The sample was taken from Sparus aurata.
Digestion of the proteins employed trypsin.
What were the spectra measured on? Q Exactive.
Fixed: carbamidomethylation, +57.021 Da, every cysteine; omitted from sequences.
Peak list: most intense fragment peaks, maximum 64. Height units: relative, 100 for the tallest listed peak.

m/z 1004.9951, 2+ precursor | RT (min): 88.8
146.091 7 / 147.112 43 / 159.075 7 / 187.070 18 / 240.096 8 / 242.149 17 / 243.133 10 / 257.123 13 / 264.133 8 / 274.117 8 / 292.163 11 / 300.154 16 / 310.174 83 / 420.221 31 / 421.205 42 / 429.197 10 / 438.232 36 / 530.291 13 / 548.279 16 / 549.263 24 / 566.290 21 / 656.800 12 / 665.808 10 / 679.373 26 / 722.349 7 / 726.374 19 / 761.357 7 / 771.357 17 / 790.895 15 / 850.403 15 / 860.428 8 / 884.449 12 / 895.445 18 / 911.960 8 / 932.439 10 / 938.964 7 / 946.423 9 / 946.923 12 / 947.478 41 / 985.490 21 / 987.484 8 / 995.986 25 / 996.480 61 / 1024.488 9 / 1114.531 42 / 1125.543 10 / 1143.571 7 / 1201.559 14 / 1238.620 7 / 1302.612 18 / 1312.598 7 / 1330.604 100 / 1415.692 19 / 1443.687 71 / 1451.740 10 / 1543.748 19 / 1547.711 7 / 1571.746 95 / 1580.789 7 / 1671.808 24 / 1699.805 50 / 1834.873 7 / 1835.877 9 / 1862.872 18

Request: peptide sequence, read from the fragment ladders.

The precursor ion (m/z 1004.9951, charge 2+) has a neutral mass of 2007.976 Da.

y series, C-terminal residue first, counted from water plus a proton (19.018):
y1 147.112: +128.094 = K
y2 310.174: +163.062 = Y
y3 438.232: +128.058 = Q
y4 566.290: +128.058 = Q
y5 679.373: +113.083 = L/I
y7 895.445: +216.072 = possibly D + T, or E + S (order not shown)
y8 1024.488: +129.043 = E
y9 1125.543: +101.055 = T
y10 1238.620: +113.077 = L/I
y12 1451.740: +213.120 = possibly G + R, or N + V (order not shown)
y13 1580.789: +129.049 = E
Final y -> MH+: 428.19 = an unread stretch

b-ion ladder, read starting at the N-terminus, from a single proton (1.007):
b? 187.070: +186.063 = possibly W, or A + D, or E + G (order not shown)
b? 300.154: +113.084 = L/I
b? 429.197: +129.043 = E
b? 771.357: +342.160 = an unread stretch
b? 884.449: +113.092 = L/I
b? 985.490: +101.041 = T
b? 1114.531: +129.041 = E
b? 1201.559: +87.028 = S
b? 1330.604: +129.045 = E
b? 1443.687: +113.083 = L/I
b? 1571.746: +128.059 = Q
b? 1699.805: +128.059 = Q
b? 1862.872: +163.067 = Y
What is left from the last b ion to MH+ less water: 128.10 = K

That gives {186.063}LEE{213.120}LTESELQQYK; these steps do not settle the rest. Each L may be isoleucine.

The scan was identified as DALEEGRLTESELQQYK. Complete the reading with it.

DA accounts for the 186.063 gap (calc. 186.064).
GR accounts for the 213.120 gap (calc. 213.123).
Its calculated mass is 2007.975 Da, and the precursor gives 2007.976.

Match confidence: 99%
Peak labels: 147.112 (y1), 310.174 (y2), 438.232 (y3), 566.290 (y4), 679.373 (y5), 895.445 (y7), 1024.488 (y8), 1125.543 (y9), 1238.620 (y10), 1451.740 (y12), 726.374 (y12^2+), 1580.789 (y13), 790.895 (y13^2+), 911.960 (y15^2+), 947.478 (y16^2+), 187.070 (b2), 300.154 (b3), 429.197 (b4), 771.357 (b7), 884.449 (b8), 985.490 (b9), 1114.531 (b10), 1201.559 (b11), 1330.604 (b12), 665.808 (b12^2+), 1443.687 (b13), 722.349 (b13^2+), 1571.746 (b14), 1699.805 (b15), 850.403 (b15^2+), 1862.872 (b16), 292.163 (y2-18), 420.221 (y3-18), 421.205 (y3-17), 548.279 (y4-18), 549.263 (y4-17), 938.964 (y16-17^2+), 1312.598 (b12-18), 656.800 (b12-18^2+), 159.075 (a2), 1302.612 (a12), 1415.692 (a13), 1543.748 (a14), 1671.808 (a15), 1834.873 (a16), 995.986 (parent-18^2+), 996.480 (parent-17^2+), 242.149 (int(LQ)), 243.133 (int(LE)), 257.123 (int(QQ)), 1835.877 (a16 isotope)